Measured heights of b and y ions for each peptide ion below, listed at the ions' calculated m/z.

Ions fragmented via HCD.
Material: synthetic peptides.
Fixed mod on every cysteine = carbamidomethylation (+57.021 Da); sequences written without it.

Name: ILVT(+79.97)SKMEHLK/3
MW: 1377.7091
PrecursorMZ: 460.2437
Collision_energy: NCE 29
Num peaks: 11
147.113 729 y1
227.175 629 b2
260.197 599 y2
397.256 280 y3
436.737 250 y7(2+)
526.298 200 y4
576.778 290 y9(2+)
633.320 999 y10(2+)
657.339 689 y5
785.434 290 y6
872.466 400 y7

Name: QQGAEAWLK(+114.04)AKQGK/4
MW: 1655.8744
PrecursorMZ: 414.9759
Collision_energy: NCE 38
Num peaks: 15
147.113 290 y1
204.134 480 y2
257.124 290 b2
314.146 190 b3
332.193 410 y3
385.183 270 b4
387.235 390 y6(2+)
443.777 529 y7(2+)
460.288 390 y4
514.226 160 b5
531.325 999 y5
536.817 70 y8(2+)
773.463 430 y6
886.547 220 y7
1072.626 40 y8

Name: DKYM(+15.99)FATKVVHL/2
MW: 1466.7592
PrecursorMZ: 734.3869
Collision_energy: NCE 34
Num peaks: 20
244.129 290 b2
269.161 999 y2
368.229 190 y3
407.193 240 b3
467.298 70 y4
531.294 40 y9(2+)
550.776 30 b9(2+)
554.228 70 b4
595.393 70 y5
612.826 60 y10(2+)
668.840 90 b11(2+)
676.873 70 y11(2+)
696.440 120 y6
767.477 160 y7
772.333 40 b6
914.546 210 y8
1061.581 100 y9
1100.544 60 b9
1199.613 60 b10
1224.645 70 y10